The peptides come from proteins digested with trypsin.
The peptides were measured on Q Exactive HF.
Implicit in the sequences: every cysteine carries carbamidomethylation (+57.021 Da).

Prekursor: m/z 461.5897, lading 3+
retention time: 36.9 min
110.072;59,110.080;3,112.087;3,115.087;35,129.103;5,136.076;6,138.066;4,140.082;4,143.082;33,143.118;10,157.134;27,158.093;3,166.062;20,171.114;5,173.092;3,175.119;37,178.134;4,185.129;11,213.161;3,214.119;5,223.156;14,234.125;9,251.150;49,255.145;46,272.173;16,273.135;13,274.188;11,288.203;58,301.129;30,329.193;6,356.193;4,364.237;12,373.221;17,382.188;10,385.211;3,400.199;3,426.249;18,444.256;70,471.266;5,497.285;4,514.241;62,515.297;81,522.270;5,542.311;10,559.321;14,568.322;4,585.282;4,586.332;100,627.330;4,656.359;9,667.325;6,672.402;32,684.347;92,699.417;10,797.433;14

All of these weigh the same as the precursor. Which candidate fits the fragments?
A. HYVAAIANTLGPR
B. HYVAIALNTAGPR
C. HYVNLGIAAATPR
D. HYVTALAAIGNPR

C, which is HYVNLGIAAATPR.

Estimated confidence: 99%
Assigned peaks: 175.119 y1, 272.173 y2, 373.221 y3, 444.256 y4, 515.297 y5, 586.332 y6, 699.417 y7, 301.129 b2, 400.199 b3, 514.241 b4, 627.330 b5, 684.347 b6, 797.433 b7, 158.093 y1-NH3, 255.145 y2-NH3, 356.193 y3-NH3, 426.249 y4-H2O, 214.119 y4-NH3²⁺, 497.285 y5-H2O, 568.322 y6-H2O, 382.188 b3-H2O, 667.325 b6-NH3, 273.135 a2, 115.087 internal AA-CO, 143.082 internal AA, 143.118 internal LG-CO, 157.134 internal IA-CO, 171.114 internal LG, 173.092 internal AT, 185.129 internal IA, 110.072 immonium H, 112.087 immonium R-NH3, 136.076 immonium Y